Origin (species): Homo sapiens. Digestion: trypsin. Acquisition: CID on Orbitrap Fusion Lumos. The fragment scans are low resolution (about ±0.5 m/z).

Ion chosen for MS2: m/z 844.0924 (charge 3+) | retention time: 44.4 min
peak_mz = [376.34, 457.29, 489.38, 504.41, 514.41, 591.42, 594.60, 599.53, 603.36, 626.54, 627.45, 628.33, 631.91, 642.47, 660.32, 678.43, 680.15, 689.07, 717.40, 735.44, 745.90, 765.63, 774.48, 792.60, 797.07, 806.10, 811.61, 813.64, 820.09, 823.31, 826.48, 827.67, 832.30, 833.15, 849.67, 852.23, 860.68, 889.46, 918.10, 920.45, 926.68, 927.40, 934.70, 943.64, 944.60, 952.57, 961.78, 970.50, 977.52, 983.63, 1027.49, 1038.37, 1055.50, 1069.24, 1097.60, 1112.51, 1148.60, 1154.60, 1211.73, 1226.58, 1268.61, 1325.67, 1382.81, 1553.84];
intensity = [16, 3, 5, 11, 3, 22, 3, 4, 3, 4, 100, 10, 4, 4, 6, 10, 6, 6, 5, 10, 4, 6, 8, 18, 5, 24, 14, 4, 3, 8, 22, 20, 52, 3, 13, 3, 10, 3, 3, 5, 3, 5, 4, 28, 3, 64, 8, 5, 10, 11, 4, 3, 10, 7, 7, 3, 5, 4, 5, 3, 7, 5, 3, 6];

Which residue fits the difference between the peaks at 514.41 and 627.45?
For a gap of 113.04, the match is leucine or isoleucine (L/I), with residue mass 113.08.

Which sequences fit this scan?
1. (+229.16)-INGIPSGDGGGGGGGGNGAGGGSSQK(+229.16) (confidence 99%)

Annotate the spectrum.
- y1, 376.34
- b2, 457.29
- y9^2, 489.38
- y2, 504.41
- b3, 514.41
- y3, 591.42
- y12^2, 603.36
- b4, 627.45
- b4 iso1, 628.33
- y13^2, 631.91
- y4, 678.43
- y15^2, 689.07
- y5, 735.44
- y17^2, 745.90
- y18^2 or y6-H2O, 774.48
- y6, 792.60
- b18-H2O^2, 797.07
- b18^2, 806.10
- b6, 811.61
- y19^2, 832.30
- y7, 849.67
- y20^2, 860.68
- b21-H2O^2, 889.46
- b22-H2O^2, 918.10
- y8, 920.45
- y22-H2O^2, 943.64
- y22^2, 952.57
- b23^2, 970.50
- y9, 977.52
- b8, 983.63
- b10, 1097.60
- y11, 1148.60
- b11, 1154.60
- b12, 1211.73
- b13, 1268.61
- b14, 1325.67
- b15, 1382.81
- b17, 1553.84

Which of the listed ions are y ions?
y1, y2, y3, y4, y5, y6, y7, y8, y9, y11, y12, y13, y15, y17, y19, y20 and y22.